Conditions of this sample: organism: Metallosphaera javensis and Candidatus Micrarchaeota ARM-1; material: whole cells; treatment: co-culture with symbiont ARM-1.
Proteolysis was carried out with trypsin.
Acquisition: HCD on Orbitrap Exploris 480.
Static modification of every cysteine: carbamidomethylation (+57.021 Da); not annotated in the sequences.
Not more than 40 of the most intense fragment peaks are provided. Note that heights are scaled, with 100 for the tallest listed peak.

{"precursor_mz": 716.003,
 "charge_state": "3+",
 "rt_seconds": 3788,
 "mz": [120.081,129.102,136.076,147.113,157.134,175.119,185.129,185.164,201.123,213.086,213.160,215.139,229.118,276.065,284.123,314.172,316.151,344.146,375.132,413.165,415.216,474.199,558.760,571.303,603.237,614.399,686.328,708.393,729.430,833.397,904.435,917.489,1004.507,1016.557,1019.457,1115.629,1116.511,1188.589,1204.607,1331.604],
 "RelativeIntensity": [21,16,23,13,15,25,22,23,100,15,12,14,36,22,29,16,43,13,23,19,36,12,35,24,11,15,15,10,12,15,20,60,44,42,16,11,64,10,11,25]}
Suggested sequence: DIDCVVIGSAPDAFDGVHMK (prob. 99%)
PTMs: only the fixed ones
Calculated monoisotopic mass: 2144.9871 Da
Bonds covered: 11 of 19
Observed mass: 2144.987 Da
Order taken from the database: D1-I2, C4-I7, G8-A10, G16-V17, H18-M19
Labelled peaks: y1 147.113; y3 415.216; y5 571.303; y6 686.328; y7 833.397; y8 904.435; y9 1019.457; y10 1116.511; y10(2+) 558.760; y13 1331.604; b2 229.118; b3 344.146; y1-18 129.102; a2 201.123; a3 316.151; VI-28 internal 185.164; PD internal 213.086; VI internal 213.160; DC internal 276.065; APD internal 284.123; DCV internal 375.132; DCVV internal 474.199; PDAFDG internal 603.237; imm F 120.081